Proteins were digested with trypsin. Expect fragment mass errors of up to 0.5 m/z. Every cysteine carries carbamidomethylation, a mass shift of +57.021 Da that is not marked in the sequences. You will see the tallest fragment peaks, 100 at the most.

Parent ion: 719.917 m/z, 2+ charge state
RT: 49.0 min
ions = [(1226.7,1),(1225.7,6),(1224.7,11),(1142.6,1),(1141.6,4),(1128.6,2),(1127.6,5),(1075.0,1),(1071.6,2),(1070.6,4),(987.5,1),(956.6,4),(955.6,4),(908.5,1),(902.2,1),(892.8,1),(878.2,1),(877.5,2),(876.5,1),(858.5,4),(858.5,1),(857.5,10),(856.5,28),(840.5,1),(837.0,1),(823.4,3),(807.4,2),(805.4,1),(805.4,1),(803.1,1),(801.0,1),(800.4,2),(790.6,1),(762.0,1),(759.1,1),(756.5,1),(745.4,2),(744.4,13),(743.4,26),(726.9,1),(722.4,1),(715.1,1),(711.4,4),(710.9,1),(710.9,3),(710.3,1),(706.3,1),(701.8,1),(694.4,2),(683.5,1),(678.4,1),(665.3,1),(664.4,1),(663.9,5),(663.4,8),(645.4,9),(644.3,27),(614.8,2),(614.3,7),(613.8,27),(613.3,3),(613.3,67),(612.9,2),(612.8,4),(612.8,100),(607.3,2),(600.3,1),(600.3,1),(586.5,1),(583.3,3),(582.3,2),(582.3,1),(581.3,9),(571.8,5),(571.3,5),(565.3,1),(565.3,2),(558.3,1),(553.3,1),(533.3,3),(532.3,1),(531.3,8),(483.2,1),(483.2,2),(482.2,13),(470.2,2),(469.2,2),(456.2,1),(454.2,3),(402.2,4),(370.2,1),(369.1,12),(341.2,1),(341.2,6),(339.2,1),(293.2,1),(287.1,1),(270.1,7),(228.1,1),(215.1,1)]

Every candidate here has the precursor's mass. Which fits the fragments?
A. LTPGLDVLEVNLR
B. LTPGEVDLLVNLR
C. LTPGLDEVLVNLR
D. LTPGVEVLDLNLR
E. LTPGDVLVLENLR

E

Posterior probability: 99%
Marked peaks: y2-18 270.1 | a4 341.2 | b4 369.1 | b4 isotope 370.2 | y3 402.2 | y4 531.3 | y4 isotope 532.3 | b6 583.3 | y11(2+) 612.8 | y5 644.3 | y5 isotope 645.4 | y12(2+) 663.4 | p-18(2+) 710.9 | y6 743.4 | y6 isotope 744.4 | y7 856.5 | y7 isotope 857.5 | y8 955.6 | y9 1070.6 | y9 isotope 1071.6 | y10 1127.6 | y10 isotope 1128.6 | y11 1224.7 | y11 isotope 1225.7